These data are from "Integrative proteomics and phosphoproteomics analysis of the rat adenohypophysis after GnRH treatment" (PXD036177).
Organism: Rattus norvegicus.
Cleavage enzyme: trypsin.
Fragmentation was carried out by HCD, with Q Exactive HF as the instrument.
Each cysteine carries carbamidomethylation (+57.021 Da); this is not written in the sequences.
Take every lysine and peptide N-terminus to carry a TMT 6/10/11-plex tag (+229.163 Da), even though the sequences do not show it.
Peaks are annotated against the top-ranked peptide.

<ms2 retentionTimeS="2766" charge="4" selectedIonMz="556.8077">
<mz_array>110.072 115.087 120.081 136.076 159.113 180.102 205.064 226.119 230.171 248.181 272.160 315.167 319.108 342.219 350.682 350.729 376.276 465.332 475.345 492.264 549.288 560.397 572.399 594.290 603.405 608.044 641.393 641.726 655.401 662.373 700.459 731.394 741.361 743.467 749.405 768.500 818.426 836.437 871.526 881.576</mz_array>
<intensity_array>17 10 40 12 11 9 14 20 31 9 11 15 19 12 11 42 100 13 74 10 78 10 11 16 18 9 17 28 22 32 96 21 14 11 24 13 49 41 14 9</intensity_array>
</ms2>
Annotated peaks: 376.276 = y1 +K, 475.345 = y2 +V, 603.405 = y3 +Q, 700.459 = y4 +P, 350.729 = y4^2, 871.526 = y6 +GN, 549.288 = b3 +FGD, 662.373 = b4 +L, 749.405 = b5 +S, 836.437 = b6 +S, 342.219 = y4-NH3^2, 731.394 = b5-H2O, 818.426 = b6-H2O, 205.064 = internal M[Oxidation]G, 226.119 = internal PQ, 272.160 = internal SAI, 319.108 = internal M[Oxidation]GN, 120.081 = immonium F, 230.171 = cleaved tag
Best candidate: FGDLSSVSAIM[Oxidation]GNPQVK
Probability: 0.99
Also possible: none found
Modifications: oxidation on M11
Formula: C92[13C]8H164N22[15N]2O30S
Precursor error: +1.9 ppm
Share of listed intensity explained: 73%
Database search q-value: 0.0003
Precursor neutral mass: 2223.202 Da